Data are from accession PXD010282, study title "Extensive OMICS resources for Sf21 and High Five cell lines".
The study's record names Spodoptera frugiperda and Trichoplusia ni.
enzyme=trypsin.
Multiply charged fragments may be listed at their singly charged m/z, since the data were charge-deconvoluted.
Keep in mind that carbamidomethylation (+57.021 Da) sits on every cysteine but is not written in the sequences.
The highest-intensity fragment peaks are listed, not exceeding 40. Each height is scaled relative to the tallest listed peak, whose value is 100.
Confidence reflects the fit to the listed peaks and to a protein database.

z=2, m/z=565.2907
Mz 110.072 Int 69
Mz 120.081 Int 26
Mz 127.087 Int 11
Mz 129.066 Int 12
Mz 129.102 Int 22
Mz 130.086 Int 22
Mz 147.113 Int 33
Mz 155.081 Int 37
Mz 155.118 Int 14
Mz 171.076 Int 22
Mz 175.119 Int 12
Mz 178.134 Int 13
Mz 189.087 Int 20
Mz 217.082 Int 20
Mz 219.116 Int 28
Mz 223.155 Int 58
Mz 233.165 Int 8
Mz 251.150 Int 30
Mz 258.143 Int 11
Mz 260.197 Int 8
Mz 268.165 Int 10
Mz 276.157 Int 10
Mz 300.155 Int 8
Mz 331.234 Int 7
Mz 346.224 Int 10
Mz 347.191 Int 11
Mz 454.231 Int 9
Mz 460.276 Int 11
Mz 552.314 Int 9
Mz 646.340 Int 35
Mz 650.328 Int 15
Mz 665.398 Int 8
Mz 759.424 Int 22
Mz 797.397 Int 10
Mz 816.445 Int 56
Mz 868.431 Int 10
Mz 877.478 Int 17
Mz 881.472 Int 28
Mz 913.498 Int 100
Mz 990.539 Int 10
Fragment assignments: {"147.11": "y1", "276.16": "y2", "347.19": "y3", "460.28": "y4", "646.34": "y6", "759.42": "y7", "816.45": "y8", "913.50": "y9", "217.08": "b2", "129.10": "y1-18", "130.09": "y1-17", "258.14": "y2-18", "189.09": "a2", "127.09": "int(PG-28)", "155.08": "int(PG)", "268.17": "int(PGL)", "300.16": "int(LGE)", "454.23": "int(PGLGE)"}
Peptide: TDPGLGELAEK (0.99)
PTMs: none | Share of listed intensity explained: 52% | Bond coverage: 8 of 10 | Protein's organism: Spodoptera frugiperda | Observed mass: 1128.567 Da